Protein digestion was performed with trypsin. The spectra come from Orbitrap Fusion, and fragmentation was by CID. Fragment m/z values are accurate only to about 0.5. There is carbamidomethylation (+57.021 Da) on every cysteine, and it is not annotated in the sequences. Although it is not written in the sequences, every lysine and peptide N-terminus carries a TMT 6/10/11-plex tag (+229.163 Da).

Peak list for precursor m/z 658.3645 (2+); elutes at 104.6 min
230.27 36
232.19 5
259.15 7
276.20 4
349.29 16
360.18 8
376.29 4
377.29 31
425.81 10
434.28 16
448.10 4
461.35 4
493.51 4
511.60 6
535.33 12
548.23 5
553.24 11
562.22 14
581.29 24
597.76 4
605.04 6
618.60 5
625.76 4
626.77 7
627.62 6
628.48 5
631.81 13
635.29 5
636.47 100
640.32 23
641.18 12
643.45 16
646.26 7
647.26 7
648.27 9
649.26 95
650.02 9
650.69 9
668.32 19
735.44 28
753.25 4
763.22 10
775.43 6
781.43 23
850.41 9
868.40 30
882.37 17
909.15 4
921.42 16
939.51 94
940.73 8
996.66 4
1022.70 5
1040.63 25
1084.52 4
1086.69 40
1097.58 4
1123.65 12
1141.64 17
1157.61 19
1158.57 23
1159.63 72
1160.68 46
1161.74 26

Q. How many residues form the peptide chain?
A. Number of residues: 10.

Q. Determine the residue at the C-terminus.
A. Arginine [R].

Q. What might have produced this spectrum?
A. FGFSLSATTR, almost certain, 99%

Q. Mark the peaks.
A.
- y2, 276.20
- a1, 349.29
- y3-17, 360.18
- b1 or y3, 377.29
- b2, 434.28
- y5, 535.33
- a3, 553.24
- b3, 581.29
- a4, 640.32
- y6, 648.27
- precursor-18(2+), 649.26
- b4, 668.32
- y7, 735.44
- b5, 781.43
- b6-18, 850.41
- b6, 868.40
- y8, 882.37
- y9-18 or b7-18, 921.42
- y9, 939.51
- b8-18, 1022.70
- b8, 1040.63
- b9-18, 1123.65
- b9, 1141.64

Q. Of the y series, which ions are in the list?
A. y2, y5, y6, y7, y8 and y9.

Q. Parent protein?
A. guanylate kinase (PAPYR_2132, A0ABQ8USY2), residues 69 to 78.